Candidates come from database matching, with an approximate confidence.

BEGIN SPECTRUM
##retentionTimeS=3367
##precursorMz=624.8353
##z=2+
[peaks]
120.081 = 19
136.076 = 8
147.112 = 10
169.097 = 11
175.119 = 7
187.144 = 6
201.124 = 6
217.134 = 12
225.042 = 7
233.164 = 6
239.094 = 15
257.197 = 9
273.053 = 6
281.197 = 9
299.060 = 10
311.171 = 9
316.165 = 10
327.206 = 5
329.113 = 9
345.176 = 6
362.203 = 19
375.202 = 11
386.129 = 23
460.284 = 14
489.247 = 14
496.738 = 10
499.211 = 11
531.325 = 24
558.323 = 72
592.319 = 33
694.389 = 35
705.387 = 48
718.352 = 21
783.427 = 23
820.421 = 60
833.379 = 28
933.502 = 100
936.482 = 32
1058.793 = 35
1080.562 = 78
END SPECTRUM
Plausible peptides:
* APFIDFPVNTK (prob. 99%)
Modifications: none
Monoisotopic mass: 1247.6550 Da
Precursor error: +0.8 ppm
Matched intensity: 51%
Bonds covered: 7 of 10
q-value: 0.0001
Protein: Apple domain-containing protein (CHLRE_09g397660v5, A0A2K3DER4)
Position in protein: 212-222
Observed mass: 1247.656 Da
Residues the ladder does not order: A1-P2, P7-V8, N9-T10
Peak assignments: 147.112: y1 | 362.203: y3 | 558.323: y5 | 705.387: y6 | 820.421: y7 | 933.502: y8 | 1080.562: y9 | 169.097: b2 | 316.165: b3 | 345.176: y3-NH3 | 311.171: PVN internal | 120.081: F immonium

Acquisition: The sample analysed here came from Chlamydomonas reinhardtii. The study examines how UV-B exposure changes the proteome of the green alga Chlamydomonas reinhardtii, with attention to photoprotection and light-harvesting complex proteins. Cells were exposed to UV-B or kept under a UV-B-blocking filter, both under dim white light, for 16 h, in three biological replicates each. Experimental condition: material: cells, membrane-enriched pellet; treatment: control (UV-B blocked); time: 16 h; medium: High Salt Medium. The digesting enzyme was trypsin. The instrument in this experiment was Q Exactive HF.